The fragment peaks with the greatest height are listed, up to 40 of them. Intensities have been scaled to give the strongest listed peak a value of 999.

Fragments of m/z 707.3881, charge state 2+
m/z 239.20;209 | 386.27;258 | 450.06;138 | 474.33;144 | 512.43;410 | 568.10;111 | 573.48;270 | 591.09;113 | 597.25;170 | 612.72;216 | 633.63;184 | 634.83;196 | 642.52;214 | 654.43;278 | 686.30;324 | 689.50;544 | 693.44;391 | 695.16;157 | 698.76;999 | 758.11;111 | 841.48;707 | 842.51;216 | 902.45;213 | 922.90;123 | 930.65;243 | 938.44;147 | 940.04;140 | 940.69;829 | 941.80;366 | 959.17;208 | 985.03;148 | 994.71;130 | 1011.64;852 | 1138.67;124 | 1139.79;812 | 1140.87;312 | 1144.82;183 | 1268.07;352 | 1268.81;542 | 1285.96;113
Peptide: LRLQ[Deamidated]AEEVAQQK
Confidence: high, 95%
Modifications: deamidation on Q4 | Chemical formula: C60H104N18O21 | Monoisotopic mass: 1412.7623 Da | Cleavages seen: 6 of 11 | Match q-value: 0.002 | Source protein: Plectin (PLEC, Q15149) | Taxon: Homo sapiens | Observed mass: 1412.762 Da | Residues whose order the peaks leave open: L1-R2, L3-Q4, A5-E7, Q11-K12
Ions assigned: 698.76 precursor-H2O^2+, 1011.64 b9, 940.69 b8, 1139.79 b10, 841.48 b7, 512.43 b4, 941.80 b8 isotope, 1140.87 b10 isotope, 573.48 y5, 386.27 y3-NH3, 842.51 b7 isotope, 902.45 y8, 1144.82 y10, 474.33 y4, 994.71 b9-NH3

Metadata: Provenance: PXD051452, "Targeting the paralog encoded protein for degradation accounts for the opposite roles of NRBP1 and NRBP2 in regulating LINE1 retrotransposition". Species sampled: Homo sapiens. Conditions of this sample: strain: MCF-7; material: cells; extract: immunoprecipitate, in-gel trypsin digest. Peptides were generated by digestion with trypsin. MS2 resolution: low (0.5 m/z tolerance).